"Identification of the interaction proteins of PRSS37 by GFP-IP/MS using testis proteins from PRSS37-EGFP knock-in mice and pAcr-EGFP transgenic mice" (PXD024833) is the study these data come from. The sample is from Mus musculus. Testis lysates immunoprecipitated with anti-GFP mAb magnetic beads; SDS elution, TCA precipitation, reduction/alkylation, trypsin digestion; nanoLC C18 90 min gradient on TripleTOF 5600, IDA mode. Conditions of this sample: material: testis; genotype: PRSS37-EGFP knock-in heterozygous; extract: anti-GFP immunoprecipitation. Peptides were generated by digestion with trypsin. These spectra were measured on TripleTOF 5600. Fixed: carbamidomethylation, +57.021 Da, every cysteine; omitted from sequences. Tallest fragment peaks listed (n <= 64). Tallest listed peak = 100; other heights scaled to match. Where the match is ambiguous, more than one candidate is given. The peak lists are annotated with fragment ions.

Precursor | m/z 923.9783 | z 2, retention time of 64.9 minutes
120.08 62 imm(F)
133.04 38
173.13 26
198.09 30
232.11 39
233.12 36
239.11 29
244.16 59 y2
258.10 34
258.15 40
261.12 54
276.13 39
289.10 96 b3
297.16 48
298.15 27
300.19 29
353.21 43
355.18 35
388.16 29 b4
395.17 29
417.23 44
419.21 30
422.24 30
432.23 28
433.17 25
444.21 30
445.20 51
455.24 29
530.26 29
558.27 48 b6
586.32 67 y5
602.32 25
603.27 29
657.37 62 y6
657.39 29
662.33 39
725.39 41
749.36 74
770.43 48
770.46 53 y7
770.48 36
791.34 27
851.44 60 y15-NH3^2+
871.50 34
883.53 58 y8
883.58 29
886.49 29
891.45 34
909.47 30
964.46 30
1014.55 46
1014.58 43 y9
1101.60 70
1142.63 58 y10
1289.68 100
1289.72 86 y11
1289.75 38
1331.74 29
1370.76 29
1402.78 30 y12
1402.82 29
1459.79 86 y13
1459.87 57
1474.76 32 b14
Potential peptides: {"GACVGIFQMILAGREPK": "99%"}
Modifications: only the fixed ones | Chemical formula: C81H135N23O22S2 | Calculated mass: 1845.9593 Da | Precursor error: -9.4 ppm | Explained intensity: 34% | Taxon: Mus musculus | Order taken from the database: G1-C3, G13-R14, P16-K17